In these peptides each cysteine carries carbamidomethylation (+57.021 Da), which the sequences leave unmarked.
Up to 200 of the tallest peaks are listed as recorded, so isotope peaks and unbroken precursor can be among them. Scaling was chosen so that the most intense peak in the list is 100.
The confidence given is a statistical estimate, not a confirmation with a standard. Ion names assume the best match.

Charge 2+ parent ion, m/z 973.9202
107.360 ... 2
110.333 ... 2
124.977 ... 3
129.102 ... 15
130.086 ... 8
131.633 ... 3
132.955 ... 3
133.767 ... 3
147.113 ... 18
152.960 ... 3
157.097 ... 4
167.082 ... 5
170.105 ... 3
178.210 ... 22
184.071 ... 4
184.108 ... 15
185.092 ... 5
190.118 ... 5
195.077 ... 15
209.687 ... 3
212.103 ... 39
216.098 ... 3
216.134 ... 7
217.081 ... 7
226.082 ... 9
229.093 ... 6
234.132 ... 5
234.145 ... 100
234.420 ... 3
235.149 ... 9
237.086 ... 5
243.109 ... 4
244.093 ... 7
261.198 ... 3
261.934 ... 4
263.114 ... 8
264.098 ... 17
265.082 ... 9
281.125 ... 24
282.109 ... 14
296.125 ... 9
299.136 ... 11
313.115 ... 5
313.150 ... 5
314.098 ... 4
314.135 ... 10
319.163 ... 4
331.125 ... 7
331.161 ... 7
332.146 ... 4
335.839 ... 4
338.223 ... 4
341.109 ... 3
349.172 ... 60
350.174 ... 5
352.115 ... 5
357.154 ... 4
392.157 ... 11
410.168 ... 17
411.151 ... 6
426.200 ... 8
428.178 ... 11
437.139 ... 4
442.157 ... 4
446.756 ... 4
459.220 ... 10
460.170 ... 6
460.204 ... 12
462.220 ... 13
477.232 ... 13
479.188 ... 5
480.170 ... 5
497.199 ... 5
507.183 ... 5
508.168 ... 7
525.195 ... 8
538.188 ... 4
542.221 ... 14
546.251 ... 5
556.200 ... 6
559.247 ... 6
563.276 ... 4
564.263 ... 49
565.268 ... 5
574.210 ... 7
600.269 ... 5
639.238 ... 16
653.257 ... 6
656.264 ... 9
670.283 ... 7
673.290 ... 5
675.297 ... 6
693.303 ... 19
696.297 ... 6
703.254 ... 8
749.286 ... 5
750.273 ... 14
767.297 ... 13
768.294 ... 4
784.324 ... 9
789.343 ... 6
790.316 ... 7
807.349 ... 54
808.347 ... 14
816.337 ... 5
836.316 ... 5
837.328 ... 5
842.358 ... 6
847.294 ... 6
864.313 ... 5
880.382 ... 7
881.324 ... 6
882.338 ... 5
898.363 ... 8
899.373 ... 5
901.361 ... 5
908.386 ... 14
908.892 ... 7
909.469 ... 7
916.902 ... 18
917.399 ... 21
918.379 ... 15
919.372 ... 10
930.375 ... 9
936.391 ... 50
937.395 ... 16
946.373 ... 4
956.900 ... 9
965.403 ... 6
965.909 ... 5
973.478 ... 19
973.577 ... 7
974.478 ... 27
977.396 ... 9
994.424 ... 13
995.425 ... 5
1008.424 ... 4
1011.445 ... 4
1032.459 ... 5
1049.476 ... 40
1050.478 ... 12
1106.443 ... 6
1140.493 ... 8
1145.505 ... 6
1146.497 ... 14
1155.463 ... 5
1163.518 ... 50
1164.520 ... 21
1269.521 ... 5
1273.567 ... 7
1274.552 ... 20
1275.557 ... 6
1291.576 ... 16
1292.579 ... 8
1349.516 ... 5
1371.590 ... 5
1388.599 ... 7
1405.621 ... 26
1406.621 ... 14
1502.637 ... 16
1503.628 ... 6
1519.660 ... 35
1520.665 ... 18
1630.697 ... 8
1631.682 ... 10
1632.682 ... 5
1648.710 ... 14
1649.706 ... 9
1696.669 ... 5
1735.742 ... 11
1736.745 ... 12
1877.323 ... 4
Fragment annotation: 234.145 = y2 | 349.172 = y3 | 807.349 = y7 | 1163.518 = y10 | 936.391 = y8 | 564.263 = y5 | 1049.476 = y9 | 212.103 = b2 | 1519.660 = y13 | 1405.621 = y12 | 281.125 = b3-H2O | 1164.520 = y10 13C | 917.399 = y16++ 13C | 1274.552 = y11-NH3 | 693.303 = y6 | 1520.665 = y13 13C | 916.902 = y16++ | 147.113 = y1 | 410.168 = b4-H2O | 937.395 = y8 13C | 1291.576 = y11 | 1502.637 = y13-NH3 | 639.238 = b6-NH3 | 195.077 = b2-NH3 | 918.379 = y8-H2O | 129.102 = y1-H2O | 184.108 = a2 | 808.347 = y7 13C | 1648.710 = y14 | 1146.497 = y10-NH3 | 282.109 = b3-NH3 | 1406.621 = y12 13C | 908.386 = y16-NH3++ | 542.221 = b5 | 994.424 = b9-NH3 | 477.232 = y4 | 767.297 = b7-NH3 | 1050.478 = y9 13C | 1736.745 = y15 13C | 460.204 = y4-NH3 | 428.178 = b4 | 1735.742 = y15 | 299.136 = b3 | 919.372 = y8-H2O 13C | 459.220 = y4-H2O | 1631.682 = y14-NH3 | 314.135 = int. PSE | 784.324 = b7 | 235.149 = y2 13C | 1649.706 = y14 13C | 226.082 = int. EN-H2O | 656.264 = b6 | 296.125 = int. PSE-H2O | 525.195 = b5-NH3 | 898.363 = b8 | 1292.579 = y11 13C | 1140.493 = b10 | 130.086 = y1-NH3 | 1630.697 = y14-H2O | 244.093 = int. EN | 331.125 = int. SEN | 670.283 = int. PSENNQ | 216.134 = y2-H2O | 331.161 = y3-H2O | 1273.567 = y11-H2O | 217.081 = int. SE | 908.892 = y16-NH3++ 13C | 1388.599 = y12-NH3 | 790.316 = y7-NH3 | 1503.628 = y13-NH3 13C | 1145.505 = y10-H2O | 789.343 = y7-H2O | 675.297 = y6-H2O | 965.403 = prec-NH3++ | 411.151 = b4-NH3 | 1275.557 = y11-NH3 13C | 229.093 = int. NN | 460.170 = int. ENES | 816.337 = y14-NH3++ | 350.174 = y3 13C | 313.115 = int. SEN-H2O | 995.425 = b9-NH3 13C | 565.268 = y5 13C | 546.251 = y5-H2O | 1632.682 = y14-NH3 13C | 185.092 = int. PS | 1696.669 = b15-NH3 | 965.909 = prec-NH3++ 13C | 1032.459 = y9-NH3 | 167.082 = int. PS-H2O | 899.373 = b8 13C | 243.109 = int. NQ | 157.097 = int. PS-CO | 1011.445 = b9 | 357.154 = int. NNQ | 768.294 = b7-NH3 13C | 332.146 = y3-NH3 | 216.098 = int. SQ
Plausible peptides: {"NPSENNQNLENESQN[+0.9840]SK": 0.99}
Modifications: deamidation on N15
Molecular formula: C75H119N25O36
Monoisotopic mass: 1945.8250 Da
Intensity explained: 75%
Cleavages seen: 16 of 16
Measured neutral mass: 1945.826 Da
Order not fixed by the main ion series: none

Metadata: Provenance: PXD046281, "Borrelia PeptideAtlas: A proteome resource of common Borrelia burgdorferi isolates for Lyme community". The sample is from Borreliella burgdorferi. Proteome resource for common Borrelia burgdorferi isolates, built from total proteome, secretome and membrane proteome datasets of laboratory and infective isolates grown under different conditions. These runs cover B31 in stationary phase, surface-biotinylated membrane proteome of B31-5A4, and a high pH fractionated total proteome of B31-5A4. Sample conditions: run type: fraction series; strain: B31-5A4; extract: total proteome, high pH reversed-phase fractionation; fraction: fraction 3.